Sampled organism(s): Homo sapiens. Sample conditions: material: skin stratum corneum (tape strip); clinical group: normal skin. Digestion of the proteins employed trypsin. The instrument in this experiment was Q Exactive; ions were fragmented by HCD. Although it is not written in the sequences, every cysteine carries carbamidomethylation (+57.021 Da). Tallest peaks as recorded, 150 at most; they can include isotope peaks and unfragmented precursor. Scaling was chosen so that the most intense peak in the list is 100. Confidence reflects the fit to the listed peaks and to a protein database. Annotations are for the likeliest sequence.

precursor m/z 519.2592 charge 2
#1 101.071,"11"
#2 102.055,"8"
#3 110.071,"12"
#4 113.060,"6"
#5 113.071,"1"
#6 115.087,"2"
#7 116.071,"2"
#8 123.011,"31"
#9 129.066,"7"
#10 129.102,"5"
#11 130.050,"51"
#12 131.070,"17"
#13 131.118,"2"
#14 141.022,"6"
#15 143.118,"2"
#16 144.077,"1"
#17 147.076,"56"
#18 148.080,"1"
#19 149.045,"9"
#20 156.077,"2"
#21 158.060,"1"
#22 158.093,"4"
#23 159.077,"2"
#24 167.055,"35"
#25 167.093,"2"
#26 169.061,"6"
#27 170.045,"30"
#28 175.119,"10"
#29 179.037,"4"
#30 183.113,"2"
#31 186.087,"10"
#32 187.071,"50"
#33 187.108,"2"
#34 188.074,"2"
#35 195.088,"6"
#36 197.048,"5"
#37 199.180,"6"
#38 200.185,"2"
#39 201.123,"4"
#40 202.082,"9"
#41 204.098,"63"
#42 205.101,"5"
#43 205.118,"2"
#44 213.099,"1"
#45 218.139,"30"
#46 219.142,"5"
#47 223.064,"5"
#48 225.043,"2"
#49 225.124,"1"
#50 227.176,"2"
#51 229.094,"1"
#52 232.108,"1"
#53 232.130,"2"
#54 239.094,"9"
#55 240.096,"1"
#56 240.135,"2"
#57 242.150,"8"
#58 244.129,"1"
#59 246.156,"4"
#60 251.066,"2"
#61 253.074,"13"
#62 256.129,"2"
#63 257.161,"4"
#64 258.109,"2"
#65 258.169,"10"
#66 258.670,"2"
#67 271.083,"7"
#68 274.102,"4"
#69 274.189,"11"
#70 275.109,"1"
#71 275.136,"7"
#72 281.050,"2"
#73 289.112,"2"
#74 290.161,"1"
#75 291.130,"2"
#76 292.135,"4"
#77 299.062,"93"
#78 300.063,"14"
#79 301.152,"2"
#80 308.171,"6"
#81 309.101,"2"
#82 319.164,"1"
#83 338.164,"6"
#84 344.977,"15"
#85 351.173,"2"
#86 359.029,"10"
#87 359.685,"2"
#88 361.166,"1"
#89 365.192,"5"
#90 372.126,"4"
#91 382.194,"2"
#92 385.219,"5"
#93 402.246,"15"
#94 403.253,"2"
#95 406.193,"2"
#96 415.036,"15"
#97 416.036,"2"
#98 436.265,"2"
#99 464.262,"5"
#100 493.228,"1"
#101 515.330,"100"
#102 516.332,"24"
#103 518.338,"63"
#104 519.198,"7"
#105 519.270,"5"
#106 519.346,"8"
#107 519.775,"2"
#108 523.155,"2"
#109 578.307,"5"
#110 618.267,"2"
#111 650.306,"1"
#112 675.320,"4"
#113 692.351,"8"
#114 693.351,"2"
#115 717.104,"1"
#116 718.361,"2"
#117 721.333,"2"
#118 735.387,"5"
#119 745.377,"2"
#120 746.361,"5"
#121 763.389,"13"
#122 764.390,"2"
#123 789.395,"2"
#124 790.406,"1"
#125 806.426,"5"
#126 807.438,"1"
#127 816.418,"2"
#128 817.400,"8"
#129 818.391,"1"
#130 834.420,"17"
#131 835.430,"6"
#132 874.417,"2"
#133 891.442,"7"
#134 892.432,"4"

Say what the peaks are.
y1 +Q (147.076); y2 +G (204.098); y3 +A (275.136); b3 +LGH (308.171); b4 +G (365.192); b5 +V (464.262); b6 +N (578.307); b7 +N (692.351); b8 +A (763.389); b8 2+ (382.194); b9 +A (834.420); b10 +G (891.442); y1-H2O (129.066); y1-NH3 (130.050); y2-H2O (186.087); y2-NH3 (187.071); y3-NH3 (258.109); b3-H2O (290.161); b7-NH3 (675.320); b7-NH3 2+ (338.164); b8-H2O (745.377); b8-NH3 (746.361); b9-H2O (816.418); b9-NH3 (817.400); b10-NH3 (874.417); a2 (143.118); a5 (436.265); a8 (735.387); a9 (806.426); Q immonium (101.071); H immonium (110.071); y1 M+1 (148.080); y2-NH3 M+1 (188.074); y2 M+1 (205.101); b7 M+1 (693.351); b8 M+1 (764.390); b9 M+1 (835.430)

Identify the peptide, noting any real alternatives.
LGHGVNNAAGQ
Confidence: 99%

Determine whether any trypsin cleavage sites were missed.
No, none.

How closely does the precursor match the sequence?
Expected m/z 519.2598; deviation -1.1 ppm.

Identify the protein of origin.
Suprabasin (SBSN, Q6UWP8), residues 115 to 125.